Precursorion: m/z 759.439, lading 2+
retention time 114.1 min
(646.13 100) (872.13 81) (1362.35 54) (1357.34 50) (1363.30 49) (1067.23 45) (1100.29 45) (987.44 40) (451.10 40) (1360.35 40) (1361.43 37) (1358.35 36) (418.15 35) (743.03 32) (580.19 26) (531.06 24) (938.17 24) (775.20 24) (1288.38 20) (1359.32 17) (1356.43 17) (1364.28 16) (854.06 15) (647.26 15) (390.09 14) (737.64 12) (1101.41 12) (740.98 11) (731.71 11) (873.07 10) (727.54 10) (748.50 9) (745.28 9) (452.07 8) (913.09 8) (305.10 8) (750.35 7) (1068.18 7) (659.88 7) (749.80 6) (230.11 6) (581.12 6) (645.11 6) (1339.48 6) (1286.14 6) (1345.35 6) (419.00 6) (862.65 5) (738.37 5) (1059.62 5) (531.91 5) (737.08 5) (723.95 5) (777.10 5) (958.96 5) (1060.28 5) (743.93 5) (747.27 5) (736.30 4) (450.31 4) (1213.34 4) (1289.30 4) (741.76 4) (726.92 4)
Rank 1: [+304.2071]-LLDEYEK[+304.2071]
Conf.: 0.99
Molecular formula: C57[13C]14H114N10[15N]4O21; Explained intensity: 55%; Cleavages seen: 6 of 6; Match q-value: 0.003; Source protein: Gp36.2 (36.2, B6V2H4); Species: Bacillus phage; Neutral mass: 1516.863 Da; Specificity: one end was not made by the enzyme; Stretches of unproven order: none
Fragment matches: 390.09: a1; 418.15: b1; 419.00: b1 isotope; 451.10: y1; 452.07: y1 isotope; 531.06: b2; 531.91: b2 isotope; 580.19: y2; 581.12: y2 isotope; 646.13: b3; 647.26: b3 isotope; 743.03: y3; 743.93: y3 isotope; 747.27: a4; 750.35: parent-H2O++; 775.20: b4; 854.06: y4-H2O; 872.13: y4; 873.07: y4 isotope; 938.17: b5; 987.44: y5; 1067.23: b6; 1068.18: b6 isotope; 1100.29: y6; 1101.41: y6 isotope

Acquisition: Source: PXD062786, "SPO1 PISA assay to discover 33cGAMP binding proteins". The sample was prepared from Bacillus phage SPO1. Recorded for this sample: material: phage-infected cell lysate; extract: soluble protein after heat treatment (PISA); multiplexed conditions: buffer control, 3′3′-cGAMP 200 µM, 3′3′-cGG 200 µM; heat gradient 48–58 °C. Protein digestion was performed with trypsin. Fragment spectra were generated by CID and measured on Orbitrap Eclipse. Fragment tolerance: 0.5 m/z.